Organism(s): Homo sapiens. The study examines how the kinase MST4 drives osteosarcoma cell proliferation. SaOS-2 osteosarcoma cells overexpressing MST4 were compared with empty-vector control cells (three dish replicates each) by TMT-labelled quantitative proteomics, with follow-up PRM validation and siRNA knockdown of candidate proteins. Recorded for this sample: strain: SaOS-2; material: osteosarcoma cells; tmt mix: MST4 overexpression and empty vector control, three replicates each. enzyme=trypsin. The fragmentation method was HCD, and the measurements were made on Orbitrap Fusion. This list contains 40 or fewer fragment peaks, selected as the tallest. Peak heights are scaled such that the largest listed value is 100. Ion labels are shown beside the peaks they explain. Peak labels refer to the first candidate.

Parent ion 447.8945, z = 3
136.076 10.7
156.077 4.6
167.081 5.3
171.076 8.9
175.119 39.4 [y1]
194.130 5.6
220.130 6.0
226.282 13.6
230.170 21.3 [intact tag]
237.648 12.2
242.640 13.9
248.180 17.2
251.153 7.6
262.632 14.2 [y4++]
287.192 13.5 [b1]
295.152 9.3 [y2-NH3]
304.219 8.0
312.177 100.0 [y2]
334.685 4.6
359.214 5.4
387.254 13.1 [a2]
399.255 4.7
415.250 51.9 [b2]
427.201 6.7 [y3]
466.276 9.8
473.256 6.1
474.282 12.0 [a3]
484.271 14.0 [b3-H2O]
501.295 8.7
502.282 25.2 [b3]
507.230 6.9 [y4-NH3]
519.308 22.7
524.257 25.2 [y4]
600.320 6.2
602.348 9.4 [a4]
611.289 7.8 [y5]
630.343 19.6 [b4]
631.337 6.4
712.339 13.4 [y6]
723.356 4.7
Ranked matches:
#1 (tmt)-GQSQTSPDHR - near certain, 99%
Mods: a TMT 6/10/11-plex tag on the N-terminus | Calculated mass: 1340.6636 Da | Mass error: -1.4 ppm | Intensity explained: 68% | Bonds covered: 9 of 9 | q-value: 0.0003 | From protein: Serine/arginine repetitive matrix protein 2 (SRRM2, Q9UQ35) | Species: Homo sapiens | Order not shown by the fragments: none